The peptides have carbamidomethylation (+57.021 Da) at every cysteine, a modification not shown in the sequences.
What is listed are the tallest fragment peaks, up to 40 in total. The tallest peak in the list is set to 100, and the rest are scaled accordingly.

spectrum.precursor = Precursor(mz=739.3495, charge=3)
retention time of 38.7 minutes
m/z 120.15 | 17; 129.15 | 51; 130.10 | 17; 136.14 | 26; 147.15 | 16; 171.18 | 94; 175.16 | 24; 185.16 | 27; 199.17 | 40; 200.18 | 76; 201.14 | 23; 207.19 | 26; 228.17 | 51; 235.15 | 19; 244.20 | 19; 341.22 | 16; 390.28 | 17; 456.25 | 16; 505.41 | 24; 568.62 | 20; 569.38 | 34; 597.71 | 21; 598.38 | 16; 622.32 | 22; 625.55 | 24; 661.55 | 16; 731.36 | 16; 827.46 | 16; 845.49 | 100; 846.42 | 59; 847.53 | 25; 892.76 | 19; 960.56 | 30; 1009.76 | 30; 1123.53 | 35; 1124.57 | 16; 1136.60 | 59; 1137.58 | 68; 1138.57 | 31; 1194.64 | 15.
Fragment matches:
147.15 → y1 +K
390.28 → y3 +KD
505.41 → y4 +D
661.55 → y6 +GV
845.49 → y8 +PS
960.56 → y9 +D
1123.53 → y10 +Y
892.76 → y17^2+
1009.76 → y19^2+ +SF
199.17 → b2 +VV
129.15 → y1-H2O
244.20 → y2-H2O
731.36 → y7-NH3
827.46 → y8-H2O
171.18 → a2
120.15 → immonium F
136.14 → immonium Y
846.42 → y8 isotope
1124.57 → y10 isotope
Candidate: VVSFSDSNGTVYDPSGVDKDK
Confidence: 90%
Mods: none | Formula: C95H146N24O37 | Monoisotopic mass: 2215.0281 Da | Precursor mass error: -0.6 ppm | Matched intensity: 50% | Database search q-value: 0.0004 | Protein: Glutamate dehydrogenase (A0A913XDK2) | Taxon: Exaiptasia diaphana | Stretches of unproven order: S3-F4, S5-V11, P14-S15, G16-V17, K19-D20

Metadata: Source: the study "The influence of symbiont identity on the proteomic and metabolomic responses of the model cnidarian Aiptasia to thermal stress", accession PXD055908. Biological source: Exaiptasia diaphana. Sample conditions: material: host tissue fraction (symbionts removed). Proteolytic enzyme: trypsin. Run on Orbitrap Fusion Lumos, fragmented with HCD. Fragments were measured at unit resolution, so match them within 0.5 m/z.